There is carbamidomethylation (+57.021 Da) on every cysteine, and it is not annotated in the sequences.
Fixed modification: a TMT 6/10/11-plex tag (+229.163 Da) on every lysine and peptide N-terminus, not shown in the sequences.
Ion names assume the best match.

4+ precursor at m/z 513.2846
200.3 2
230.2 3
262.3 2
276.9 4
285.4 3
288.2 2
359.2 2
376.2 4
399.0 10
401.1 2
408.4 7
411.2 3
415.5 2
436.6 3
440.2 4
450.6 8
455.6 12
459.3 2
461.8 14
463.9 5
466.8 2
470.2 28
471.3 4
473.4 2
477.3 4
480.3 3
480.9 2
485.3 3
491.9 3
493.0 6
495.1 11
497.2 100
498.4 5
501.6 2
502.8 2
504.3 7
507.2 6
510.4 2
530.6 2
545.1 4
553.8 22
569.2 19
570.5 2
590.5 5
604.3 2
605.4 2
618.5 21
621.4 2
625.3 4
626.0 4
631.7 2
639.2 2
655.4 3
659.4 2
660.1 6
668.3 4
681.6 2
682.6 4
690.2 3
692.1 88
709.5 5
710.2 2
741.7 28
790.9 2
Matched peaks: y3 (399.0); y4 (470.2); y5 (569.2); y6 (668.3); b6^2 (553.8); b8^2 (692.1); b9^2 (741.7); y11^2 or b7^2 (618.5); y4+i (471.3)
Best hit: KLDGSFEM(+15.99)VVAHSR
Confidence: 99%
Other candidates: n/a
Mods: oxidation on M8 | Calculated monoisotopic mass: 2049.1083 Da | Intensity explained: 43% | Protein: NADPH--cytochrome P450 reductase (NCP1, P16603) | Neutral mass: 2049.109 Da | Order not fixed by the main ion series: K1-F6, E7-M8, H12-R14

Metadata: In terms of species, the sample is from Saccharomyces cerevisiae. Experimental condition: run type: fraction series; method: TMT 2-plex, multinotch SPS-MS3, Orbitrap Fusion; fraction: super-fraction 11. Fragments were measured at unit resolution, so match them within 0.5 m/z.